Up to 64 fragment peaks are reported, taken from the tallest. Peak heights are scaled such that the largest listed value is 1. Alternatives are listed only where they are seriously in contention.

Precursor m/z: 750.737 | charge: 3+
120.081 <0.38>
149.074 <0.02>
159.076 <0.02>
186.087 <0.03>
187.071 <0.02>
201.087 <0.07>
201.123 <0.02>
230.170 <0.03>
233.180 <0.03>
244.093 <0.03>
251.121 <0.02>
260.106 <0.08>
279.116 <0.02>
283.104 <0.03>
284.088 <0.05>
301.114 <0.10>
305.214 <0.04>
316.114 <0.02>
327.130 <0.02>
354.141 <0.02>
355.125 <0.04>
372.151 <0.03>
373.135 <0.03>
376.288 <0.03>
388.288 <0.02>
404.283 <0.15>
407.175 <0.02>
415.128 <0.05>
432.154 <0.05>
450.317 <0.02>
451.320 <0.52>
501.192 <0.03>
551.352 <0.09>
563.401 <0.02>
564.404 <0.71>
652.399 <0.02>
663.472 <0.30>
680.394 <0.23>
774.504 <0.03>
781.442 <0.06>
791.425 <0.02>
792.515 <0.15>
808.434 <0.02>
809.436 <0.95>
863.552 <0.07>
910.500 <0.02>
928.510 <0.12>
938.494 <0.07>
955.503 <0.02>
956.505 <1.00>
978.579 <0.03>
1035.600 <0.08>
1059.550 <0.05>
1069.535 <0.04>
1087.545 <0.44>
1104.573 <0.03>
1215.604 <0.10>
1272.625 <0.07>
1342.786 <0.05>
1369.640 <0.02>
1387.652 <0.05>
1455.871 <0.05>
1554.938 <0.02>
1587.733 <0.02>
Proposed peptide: [TMTpro]-VFEEFMQGDAEVLK[TMTpro], 99%
Monoisotopic mass: 2249.1899 Da; Explained intensity: 91%; Bond coverage: 13 of 13; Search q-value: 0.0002; Protein: Inositol-trisphosphate 3-kinase A (Itpka, P17105); Taxon: Rattus norvegicus
Fragment ions:
| m/z | ion |
|---|---|
| 451.320 | y1 +K[TMTpro] |
| 564.404 | y2 +L |
| 663.472 | y3 +V |
| 792.515 | y4 +E |
| 863.552 | y5 +A |
| 978.579 | y6 +D |
| 1035.600 | y7 +G |
| 404.283 | b1 +[TMTpro]-V |
| 551.352 | b2 +F |
| 680.394 | b3 +E |
| 809.436 | b4 +E |
| 956.505 | b5 +F |
| 1087.545 | b6 +M |
| 1215.604 | b7 +Q |
| 1272.625 | b8 +G |
| 1387.652 | b9 +D |
| 1587.733 | b11 +AE |
| 774.504 | y4-H2O |
| 791.425 | b4-H2O |
| 938.494 | b5-H2O |
| 1069.535 | b6-H2O |
| 1369.640 | b9-H2O |
| 376.288 | a1 |
| 652.399 | a3 |
| 781.442 | a4 |
| 928.510 | a5 |
| 1059.550 | a6 |
| 159.076 | int. DA-CO |
| 186.087 | int. QG |
| 187.071 | int. DA |
| 201.087 | int. AE |
| 244.093 | int. GDA |
| 251.121 | int. FM-CO |
| 260.106 | int. MQ |
| 279.116 | int. FM |
| 301.114 | int. QGD |
| 316.114 | int. DAE |
| 372.151 | int. QGDA |
| 373.135 | int. GDAE |
| 407.175 | int. FMQ |
| 432.154 | int. MQGD |
| 120.081 | Imm-F |
| 305.214 | whole tag |

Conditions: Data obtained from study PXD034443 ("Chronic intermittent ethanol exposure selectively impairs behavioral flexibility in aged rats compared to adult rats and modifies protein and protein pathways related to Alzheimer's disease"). The sample was obtained from Rattus norvegicus. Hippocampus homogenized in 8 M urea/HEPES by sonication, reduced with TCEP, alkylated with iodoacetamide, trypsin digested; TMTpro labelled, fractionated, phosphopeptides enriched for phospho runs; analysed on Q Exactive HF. Sample conditions: material: hippocampus; time: aged (70 weeks old at start); tmt mix: ethanol gavage and water gavage rats; fraction: 24. The protease here was trypsin. Acquisition instrument: Q Exactive HF.